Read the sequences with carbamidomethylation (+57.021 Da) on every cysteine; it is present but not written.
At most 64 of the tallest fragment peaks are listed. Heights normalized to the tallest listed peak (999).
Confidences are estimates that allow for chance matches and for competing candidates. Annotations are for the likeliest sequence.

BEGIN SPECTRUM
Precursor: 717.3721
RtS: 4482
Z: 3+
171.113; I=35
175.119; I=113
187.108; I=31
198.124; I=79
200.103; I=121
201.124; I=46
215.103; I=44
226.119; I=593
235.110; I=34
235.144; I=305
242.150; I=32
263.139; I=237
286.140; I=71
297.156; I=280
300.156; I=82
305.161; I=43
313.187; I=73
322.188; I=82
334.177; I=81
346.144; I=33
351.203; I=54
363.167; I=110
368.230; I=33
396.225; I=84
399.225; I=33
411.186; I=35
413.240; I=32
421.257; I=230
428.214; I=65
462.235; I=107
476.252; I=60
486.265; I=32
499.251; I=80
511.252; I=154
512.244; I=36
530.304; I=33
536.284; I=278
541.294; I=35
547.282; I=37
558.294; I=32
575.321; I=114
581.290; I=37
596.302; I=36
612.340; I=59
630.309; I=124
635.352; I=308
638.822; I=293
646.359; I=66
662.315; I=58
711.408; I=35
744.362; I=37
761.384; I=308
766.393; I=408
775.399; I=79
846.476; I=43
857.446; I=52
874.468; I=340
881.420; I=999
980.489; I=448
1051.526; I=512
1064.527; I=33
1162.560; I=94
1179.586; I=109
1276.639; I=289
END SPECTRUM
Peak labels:
m/z 171.11: AV internal
m/z 175.12: y1
m/z 187.11: VD-CO internal
m/z 198.12: PQ-CO internal
m/z 200.10: AQ internal
m/z 215.10: VD internal
m/z 226.12: PQ internal
m/z 235.11: YA internal
m/z 235.14: a2
m/z 242.15: QL internal
m/z 263.14: b2
m/z 286.14: AVD internal
m/z 297.16: PQA internal
m/z 300.16: LAD internal
m/z 305.16: y2-NH3
m/z 313.19: AQL internal
m/z 322.19: y2
m/z 334.18: b3
m/z 346.14: VDM internal
m/z 363.17: YAQ internal
m/z 396.23: PQAV internal
m/z 413.24: LADI internal
m/z 421.26: y3
m/z 428.21: QLAD internal
m/z 462.24: b4
m/z 476.25: YAQL internal
m/z 511.25: PQAVD internal
m/z 536.28: y4
m/z 558.29: b5-NH3
m/z 575.32: b5
m/z 581.29: y10-H2O(2+)
m/z 630.31: y11-NH3(2+)
m/z 635.35: y5
m/z 638.82: y11(2+)
m/z 646.36: b6
m/z 744.36: b7-NH3
m/z 761.38: b7
m/z 766.39: y6
m/z 846.48: a8
m/z 857.45: b8-NH3
m/z 874.47: b8
m/z 881.42: y7
m/z 980.49: y8
m/z 1051.53: y9
m/z 1162.56: y10-NH3
m/z 1179.59: y10
m/z 1276.64: y11
Candidate: VYAQLADIPQAVDMVDVFR
Match confidence: near certain, 99%
Formula: C97H152N24O29S
Explained intensity: 92%
Cleavages seen: 17 of 18
Protein match: CoA-binding protein (GPY51_00210, A0A6L9JLS7)
Position in protein: 60-78
Taxon: Photorhabdus laumondii
Precursor neutral mass: 2149.094 Da
Order not shown by the fragments: V1-Y2

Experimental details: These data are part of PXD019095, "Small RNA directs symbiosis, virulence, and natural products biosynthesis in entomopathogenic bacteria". This sample is of Photorhabdus laumondii origin. The digestion used trypsin. The spectra were recorded on Q Exactive.